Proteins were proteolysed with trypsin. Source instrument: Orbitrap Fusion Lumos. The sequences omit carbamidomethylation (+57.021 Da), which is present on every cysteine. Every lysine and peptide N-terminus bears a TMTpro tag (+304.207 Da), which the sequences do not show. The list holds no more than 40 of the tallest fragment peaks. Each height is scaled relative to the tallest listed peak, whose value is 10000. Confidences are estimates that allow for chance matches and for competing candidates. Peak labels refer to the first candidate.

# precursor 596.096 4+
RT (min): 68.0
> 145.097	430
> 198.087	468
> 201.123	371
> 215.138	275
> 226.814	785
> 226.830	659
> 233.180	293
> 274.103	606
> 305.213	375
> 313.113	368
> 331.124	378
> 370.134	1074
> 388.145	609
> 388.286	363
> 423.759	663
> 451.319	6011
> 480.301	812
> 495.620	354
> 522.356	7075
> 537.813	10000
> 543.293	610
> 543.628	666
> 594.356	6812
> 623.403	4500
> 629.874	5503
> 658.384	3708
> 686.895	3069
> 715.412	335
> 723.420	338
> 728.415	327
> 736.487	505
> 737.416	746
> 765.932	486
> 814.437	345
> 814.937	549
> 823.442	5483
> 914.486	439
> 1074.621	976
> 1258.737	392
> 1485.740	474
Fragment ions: {"int. TV": 201.123, "int. LT": 215.138, "int. TGD": 274.103, "cleaved tag": 305.213, "int. GTGD": 331.124, "b5++": 423.759, "y1": 451.319, "b6++": 480.301, "y2": 522.356, "b7++": 537.813, "b8++": 594.356, "y3": 623.403, "b9++": 629.874, "b10++": 658.384, "b11++": 686.895, "b12-H2O++": 728.415, "y4": 736.487, "b12++": 737.416, "b13++": 765.932, "b14-H2O++": 814.437, "b14-NH3++": 814.937, "b14++": 823.442, "b7": 1074.621, "b9": 1258.737}
Matches:
  RGQTVLDLAGGTGDLTAK | secure
PTMs: only the fixed ones; Formula: C90[13C]14H179N25[15N]4O33; Calculated mass: 2380.3571 Da; Explained intensity: 88%; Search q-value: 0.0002; Neutral mass: 2380.355 Da; Order not fixed by the main ion series: R1-V5